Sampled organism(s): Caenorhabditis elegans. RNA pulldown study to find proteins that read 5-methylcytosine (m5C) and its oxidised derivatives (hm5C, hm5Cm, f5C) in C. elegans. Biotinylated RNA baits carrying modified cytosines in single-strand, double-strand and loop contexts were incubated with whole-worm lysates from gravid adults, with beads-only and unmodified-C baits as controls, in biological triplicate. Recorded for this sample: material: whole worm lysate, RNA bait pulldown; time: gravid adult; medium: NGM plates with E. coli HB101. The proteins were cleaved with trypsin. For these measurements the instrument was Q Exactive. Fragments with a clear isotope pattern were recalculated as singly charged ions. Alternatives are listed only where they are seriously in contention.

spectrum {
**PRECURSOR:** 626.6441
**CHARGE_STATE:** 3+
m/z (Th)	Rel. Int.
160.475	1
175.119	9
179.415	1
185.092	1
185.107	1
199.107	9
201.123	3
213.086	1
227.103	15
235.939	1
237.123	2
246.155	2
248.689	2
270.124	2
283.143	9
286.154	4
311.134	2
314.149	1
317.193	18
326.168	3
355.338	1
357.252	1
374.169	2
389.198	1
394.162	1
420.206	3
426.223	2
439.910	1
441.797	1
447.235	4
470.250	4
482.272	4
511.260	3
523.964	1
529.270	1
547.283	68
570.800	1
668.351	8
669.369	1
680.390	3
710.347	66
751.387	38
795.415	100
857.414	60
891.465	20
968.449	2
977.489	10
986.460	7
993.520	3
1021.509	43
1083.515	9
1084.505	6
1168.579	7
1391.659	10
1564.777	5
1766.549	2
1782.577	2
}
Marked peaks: 175.119 y1; 185.092 internal-DP-CO; 199.107 internal-PE-CO; 213.086 internal-DP; 227.103 internal-PE; 246.155 y2; 286.154 a2; 314.149 b2; 317.193 y3; 326.168 internal-PLD; 374.169 internal-PEF; 394.162 internal-YTE; 420.206 y7-H2O++; 470.250 b3; 482.272 internal-RPLD; 511.260 b8++; 529.270 y5-H2O; 547.283 y5; 680.390 b5; 710.347 y6; 795.415 b6; 857.414 y7; 968.449 y8-H2O; 986.460 y8; 993.520 a8; 1021.509 b8; 1083.515 y9; 1168.579 b9; 1391.659 y12-NH3; 1564.777 y13
First choice: [+26.0157]-TWRPLDPEFYTEAAR - strong
Calculated mass: 1876.9108 Da
Mass error: -0.2 ppm
Explained intensity: 79%
Protein: Serine/threonine-protein phosphatase Pgam5, mitochondrial (pgam-5, Q09422)